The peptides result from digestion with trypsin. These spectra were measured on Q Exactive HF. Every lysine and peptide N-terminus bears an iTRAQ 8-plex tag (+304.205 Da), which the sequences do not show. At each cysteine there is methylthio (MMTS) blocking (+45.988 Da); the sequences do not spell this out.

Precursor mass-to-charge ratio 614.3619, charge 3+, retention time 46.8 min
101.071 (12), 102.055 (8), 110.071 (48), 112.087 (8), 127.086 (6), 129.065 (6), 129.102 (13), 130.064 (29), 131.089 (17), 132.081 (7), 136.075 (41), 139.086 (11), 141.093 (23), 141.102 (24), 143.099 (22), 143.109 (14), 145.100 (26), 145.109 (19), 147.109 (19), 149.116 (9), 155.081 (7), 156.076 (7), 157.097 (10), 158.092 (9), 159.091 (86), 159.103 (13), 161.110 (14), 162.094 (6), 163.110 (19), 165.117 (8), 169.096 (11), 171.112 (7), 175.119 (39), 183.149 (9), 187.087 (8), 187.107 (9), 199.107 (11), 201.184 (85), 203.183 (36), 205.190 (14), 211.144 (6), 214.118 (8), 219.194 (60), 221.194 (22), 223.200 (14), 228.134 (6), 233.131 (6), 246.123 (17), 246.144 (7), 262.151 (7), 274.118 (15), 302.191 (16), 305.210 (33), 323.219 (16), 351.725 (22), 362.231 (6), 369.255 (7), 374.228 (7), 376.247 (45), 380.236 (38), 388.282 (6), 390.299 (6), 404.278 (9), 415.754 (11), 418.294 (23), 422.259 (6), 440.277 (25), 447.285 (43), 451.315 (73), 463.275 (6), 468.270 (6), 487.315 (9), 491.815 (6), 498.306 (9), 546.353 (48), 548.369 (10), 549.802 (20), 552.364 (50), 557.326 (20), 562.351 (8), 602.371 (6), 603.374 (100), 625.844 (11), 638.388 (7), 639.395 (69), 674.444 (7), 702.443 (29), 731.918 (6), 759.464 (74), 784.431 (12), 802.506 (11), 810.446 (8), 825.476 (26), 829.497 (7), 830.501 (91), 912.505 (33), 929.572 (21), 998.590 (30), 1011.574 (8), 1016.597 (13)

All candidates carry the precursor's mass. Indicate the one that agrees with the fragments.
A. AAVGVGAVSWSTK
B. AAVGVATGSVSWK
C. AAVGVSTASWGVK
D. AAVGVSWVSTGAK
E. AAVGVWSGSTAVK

A, i.e. AAVGVGAVSWSTK. Compare the matched b and y ions: 15 for A, 6 for B, 6 for C, 6 for D and 6 for E.

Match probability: 99%
Identified fragments:
b4	603.374
b7	830.501
immonium W	159.091
b6	759.464
y1	451.315
y3	639.395
y2	552.364
b3	546.353
b1	376.247
b2	447.285
y5	912.505
cleaved tag	305.210
b9-H2O	998.590
b5	702.443
y4	825.476
b8	929.572
internal-SW-CO	246.123
internal-SW	274.118
b9	1016.597
internal-VG-CO	129.102
internal-GA-CO	101.071
a7	802.506
internal-VS-H2O	169.096
internal-VG	157.097
internal-VS	187.107
y6	1011.574
internal-GVG	214.118
internal-AV	171.112
a5	674.444
internal-GA	129.065
internal-AVG	228.134